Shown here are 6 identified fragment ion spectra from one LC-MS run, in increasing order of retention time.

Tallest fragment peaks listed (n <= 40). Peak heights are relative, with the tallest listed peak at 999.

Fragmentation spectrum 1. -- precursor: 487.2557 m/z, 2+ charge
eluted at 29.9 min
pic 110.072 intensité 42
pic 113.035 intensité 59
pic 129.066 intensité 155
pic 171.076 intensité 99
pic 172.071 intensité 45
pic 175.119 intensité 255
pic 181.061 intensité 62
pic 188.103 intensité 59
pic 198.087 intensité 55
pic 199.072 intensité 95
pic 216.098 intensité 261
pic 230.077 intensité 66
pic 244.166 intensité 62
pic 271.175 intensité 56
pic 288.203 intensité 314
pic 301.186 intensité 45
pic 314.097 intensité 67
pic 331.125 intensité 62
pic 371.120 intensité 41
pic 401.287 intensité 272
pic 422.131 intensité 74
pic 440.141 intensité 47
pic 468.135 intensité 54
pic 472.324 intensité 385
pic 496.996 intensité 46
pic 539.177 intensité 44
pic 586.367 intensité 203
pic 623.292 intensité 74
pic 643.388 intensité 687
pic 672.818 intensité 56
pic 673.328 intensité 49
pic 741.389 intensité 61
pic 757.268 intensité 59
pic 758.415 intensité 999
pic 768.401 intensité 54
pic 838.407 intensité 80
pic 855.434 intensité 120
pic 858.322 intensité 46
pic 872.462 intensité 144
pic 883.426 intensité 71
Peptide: TNDGNAILR
Estimated confidence: 0.99
PTMs: none; Explained intensity: 77%; Bond coverage: 8 of 8; Organism: Homo sapiens; Measured neutral mass: 972.497 Da; Residues the ladder does not order: none
Interpreted peaks: 175.119 y(1) +R, 288.203 y(2) +L, 401.287 y(3) +I, 472.324 y(4) +A, 586.367 y(5) +N, 643.388 y(6) +G, 758.415 y(7) +D, 872.462 y(8) +N, 216.098 b(2) +TN, 331.125 b(3) +D, 271.175 y(2)-NH3, 741.389 y(7)-NH3, 855.434 y(8)-NH3, 198.087 b(2)-H2O, 199.072 b(2)-NH3, 314.097 b(3)-NH3, 371.120 b(4)-NH3, 188.103 a(2), 172.071 internal GN, 230.077 internal ND

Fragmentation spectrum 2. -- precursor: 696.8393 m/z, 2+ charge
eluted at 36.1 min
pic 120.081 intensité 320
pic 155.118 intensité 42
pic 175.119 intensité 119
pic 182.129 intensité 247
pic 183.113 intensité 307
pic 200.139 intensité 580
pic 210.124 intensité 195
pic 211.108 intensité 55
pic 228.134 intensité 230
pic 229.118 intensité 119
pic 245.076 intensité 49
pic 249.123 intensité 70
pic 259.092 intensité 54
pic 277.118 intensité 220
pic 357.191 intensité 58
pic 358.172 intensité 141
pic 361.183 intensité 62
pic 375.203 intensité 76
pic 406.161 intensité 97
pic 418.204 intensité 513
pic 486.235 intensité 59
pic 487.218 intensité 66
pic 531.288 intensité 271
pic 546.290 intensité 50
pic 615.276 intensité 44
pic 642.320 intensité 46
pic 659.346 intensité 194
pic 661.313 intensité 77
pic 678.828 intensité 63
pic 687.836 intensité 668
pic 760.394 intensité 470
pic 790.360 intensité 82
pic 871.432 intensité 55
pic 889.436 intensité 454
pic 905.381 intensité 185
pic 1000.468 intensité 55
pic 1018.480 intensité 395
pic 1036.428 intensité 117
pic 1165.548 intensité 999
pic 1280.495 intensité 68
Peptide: QVFEETQIGGER
Estimated confidence: 0.99
PTMs: none; Explained intensity: 82%; Bond coverage: 9 of 11; Organism: Homo sapiens; Measured neutral mass: 1391.664 Da; Residues the ladder does not order: Q1-V2, G10-E11
Interpreted peaks: 175.119 y(1) +R, 361.183 y(3) +GE, 418.204 y(4) +G, 531.288 y(5) +I, 659.346 y(6) +Q, 760.394 y(7) +T, 889.436 y(8) +E, 1018.480 y(9) +E, 1165.548 y(10) +F, 228.134 b(2) +QV, 375.203 b(3) +F, 642.320 y(6)-NH3, 871.432 y(8)-H2O, 1000.468 y(9)-H2O, 210.124 b(2)-H2O, 211.108 b(2)-NH3, 357.191 b(3)-H2O, 358.172 b(3)-NH3, 486.235 b(4)-H2O, 487.218 b(4)-NH3, 615.276 b(5)-H2O, 200.139 a(2), 687.836 p-H2O++, 249.123 internal FE-CO, 259.092 internal EE, 277.118 internal FE, 406.161 internal FEE, 120.081 Imm-F

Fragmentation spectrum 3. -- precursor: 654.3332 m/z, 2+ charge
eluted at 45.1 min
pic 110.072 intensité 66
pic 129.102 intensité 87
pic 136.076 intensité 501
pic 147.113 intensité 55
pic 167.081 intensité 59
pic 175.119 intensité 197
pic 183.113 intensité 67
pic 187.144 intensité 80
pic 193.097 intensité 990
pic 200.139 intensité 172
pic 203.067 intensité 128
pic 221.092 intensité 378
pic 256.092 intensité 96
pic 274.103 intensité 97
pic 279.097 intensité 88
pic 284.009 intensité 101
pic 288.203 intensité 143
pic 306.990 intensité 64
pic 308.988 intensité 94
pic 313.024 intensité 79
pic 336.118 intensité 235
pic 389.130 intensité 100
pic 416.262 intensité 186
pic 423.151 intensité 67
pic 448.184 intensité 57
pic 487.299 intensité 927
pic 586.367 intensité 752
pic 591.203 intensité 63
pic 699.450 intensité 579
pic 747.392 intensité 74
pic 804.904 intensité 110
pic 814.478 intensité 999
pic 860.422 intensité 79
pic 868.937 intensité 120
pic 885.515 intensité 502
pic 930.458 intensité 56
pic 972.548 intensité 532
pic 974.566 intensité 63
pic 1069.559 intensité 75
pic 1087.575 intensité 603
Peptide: GYDSADLVAQLR
Estimated confidence: 0.99
PTMs: none; Explained intensity: 85%; Bond coverage: 10 of 11; Organism: Homo sapiens; Measured neutral mass: 1306.652 Da; Residues the ladder does not order: G1-Y2
Interpreted peaks: 175.119 y(1) +R, 288.203 y(2) +L, 416.262 y(3) +Q, 487.299 y(4) +A, 586.367 y(5) +V, 699.450 y(6) +L, 814.478 y(7) +D, 885.515 y(8) +A, 972.548 y(9) +S, 1087.575 y(10) +D, 221.092 b(2) +GY, 336.118 b(3) +D, 423.151 b(4) +S, 1069.559 y(10)-H2O, 591.203 b(6)-H2O, 193.097 a(2), 203.067 internal DS, 256.092 internal DSA-H2O, 274.103 internal DSA, 279.097 internal YD, 389.130 internal DSAD, 136.076 Imm-Y

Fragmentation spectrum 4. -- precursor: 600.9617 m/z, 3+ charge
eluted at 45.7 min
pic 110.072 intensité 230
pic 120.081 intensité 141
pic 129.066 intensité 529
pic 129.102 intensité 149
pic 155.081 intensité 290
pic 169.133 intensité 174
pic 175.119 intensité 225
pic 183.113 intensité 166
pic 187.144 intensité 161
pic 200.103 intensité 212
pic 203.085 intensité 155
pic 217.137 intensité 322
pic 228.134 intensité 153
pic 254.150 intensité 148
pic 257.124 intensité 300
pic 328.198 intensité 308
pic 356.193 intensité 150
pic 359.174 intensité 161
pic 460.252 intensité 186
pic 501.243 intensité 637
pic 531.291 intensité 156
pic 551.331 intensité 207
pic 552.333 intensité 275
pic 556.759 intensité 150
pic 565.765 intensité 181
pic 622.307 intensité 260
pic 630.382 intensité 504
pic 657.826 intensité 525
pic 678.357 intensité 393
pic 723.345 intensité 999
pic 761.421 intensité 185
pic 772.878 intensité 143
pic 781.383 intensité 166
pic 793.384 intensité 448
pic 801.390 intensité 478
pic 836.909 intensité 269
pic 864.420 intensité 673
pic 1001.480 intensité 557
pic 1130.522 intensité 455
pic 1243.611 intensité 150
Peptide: GAAGVMAIEHADFAGVER
Estimated confidence: 0.99
PTMs: none; Explained intensity: 77%; Bond coverage: 14 of 17; Organism: Homo sapiens; Measured neutral mass: 1799.863 Da; Residues the ladder does not order: G1-A2, G15-E17
Interpreted peaks: 175.119 y(1) +R, 460.252 y(4) +GVE, 531.291 y(5) +A, 678.357 y(6) +F, 793.384 y(7) +D, 864.420 y(8) +A, 1001.480 y(9) +H, 501.243 y(9)++, 1130.522 y(10) +E, 565.765 y(10)++, 1243.611 y(11) +I, 622.307 y(11)++, 657.826 y(12)++ +A, 723.345 y(13)++ +M, 772.878 y(14)++ +V, 801.390 y(15)++ +G, 836.909 y(16)++ +A, 129.066 b(2) +GA, 200.103 b(3) +A, 257.124 b(4) +G, 356.193 b(5) +V, 556.759 y(10)-H2O++, 328.198 a(5), 203.085 internal MA, 228.134 internal AGV, 359.174 internal AGVM, 110.072 Imm-H, 120.081 Imm-F

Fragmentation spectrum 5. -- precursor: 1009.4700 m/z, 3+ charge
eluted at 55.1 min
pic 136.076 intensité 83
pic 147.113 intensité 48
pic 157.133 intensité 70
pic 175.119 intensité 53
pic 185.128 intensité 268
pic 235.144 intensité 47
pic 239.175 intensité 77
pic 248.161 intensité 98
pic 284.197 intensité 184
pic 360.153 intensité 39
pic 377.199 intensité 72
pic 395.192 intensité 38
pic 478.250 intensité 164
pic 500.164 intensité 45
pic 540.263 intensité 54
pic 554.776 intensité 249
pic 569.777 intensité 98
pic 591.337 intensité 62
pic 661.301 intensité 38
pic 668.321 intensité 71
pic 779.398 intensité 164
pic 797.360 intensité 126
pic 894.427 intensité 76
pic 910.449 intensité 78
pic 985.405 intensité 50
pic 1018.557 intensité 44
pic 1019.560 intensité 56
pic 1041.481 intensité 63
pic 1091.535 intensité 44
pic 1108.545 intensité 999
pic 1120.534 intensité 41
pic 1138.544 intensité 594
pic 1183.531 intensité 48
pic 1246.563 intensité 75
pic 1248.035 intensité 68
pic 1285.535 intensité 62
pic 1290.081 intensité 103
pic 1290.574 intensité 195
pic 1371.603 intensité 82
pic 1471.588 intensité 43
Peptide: GGAAEISC[Carbamidomethyl]ALAVSQEADKC[Carbamidomethyl]PTLEQYAMR
Estimated confidence: 0.90
PTMs: carbamidomethylation on C8 and carbamidomethylation on C19; Explained intensity: 41%; Bond coverage: 7 of 27; Organism: Homo sapiens; Measured neutral mass: 3025.388 Da; Residues the ladder does not order: G1-C19, P20-T21, A26-M27
Interpreted peaks: 175.119 y(1) +R, 377.199 y(3) +AM, 540.263 y(4) +Y, 668.321 y(5) +Q, 797.360 y(6) +E, 910.449 y(7) +L, 1108.545 y(9) +PT, 554.776 y(9)++, 1091.535 y(9)-NH3, 284.197 internal LAV, 136.076 Imm-Y

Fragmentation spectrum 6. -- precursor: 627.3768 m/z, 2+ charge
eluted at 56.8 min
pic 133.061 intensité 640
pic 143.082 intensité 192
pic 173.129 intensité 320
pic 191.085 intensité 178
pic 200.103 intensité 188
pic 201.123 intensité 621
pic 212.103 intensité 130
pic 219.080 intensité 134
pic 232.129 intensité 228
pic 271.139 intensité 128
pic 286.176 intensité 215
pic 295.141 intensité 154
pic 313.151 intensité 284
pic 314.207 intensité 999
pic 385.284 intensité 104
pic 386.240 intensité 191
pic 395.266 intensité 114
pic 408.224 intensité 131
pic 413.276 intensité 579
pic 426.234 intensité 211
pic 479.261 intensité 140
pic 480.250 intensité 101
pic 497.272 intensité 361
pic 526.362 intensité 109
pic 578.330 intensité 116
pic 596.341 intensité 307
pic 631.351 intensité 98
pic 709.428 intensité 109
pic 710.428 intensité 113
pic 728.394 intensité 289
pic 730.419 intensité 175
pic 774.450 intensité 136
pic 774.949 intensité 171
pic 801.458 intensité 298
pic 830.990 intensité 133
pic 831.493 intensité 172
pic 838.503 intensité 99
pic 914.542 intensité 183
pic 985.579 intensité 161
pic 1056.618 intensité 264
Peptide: SLLVIPNTLAVN
Estimated confidence: 0.99
PTMs: none; Explained intensity: 62%; Bond coverage: 7 of 11; Organism: Homo sapiens; Measured neutral mass: 1252.739 Da; Residues the ladder does not order: S1-L2, P6-T8, L9-A10
Interpreted peaks: 133.061 y(1) +N, 232.129 y(2) +V, 728.394 y(7), 201.123 b(2) +SL, 314.207 b(3) +L, 413.276 b(4) +V, 526.362 b(5) +I, 838.503 b(8) +PNT, 395.266 b(4)-H2O, 173.129 a(2), 385.284 a(4), 212.103 internal PN, 286.176 internal TLA, 295.141 internal PNT-H2O, 313.151 internal PNT, 426.234 internal IPNT, 497.272 internal PNTLA, 596.341 internal PNTLAV

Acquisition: In terms of species, the sample is from Homo sapiens. The fragmentation method was HCD.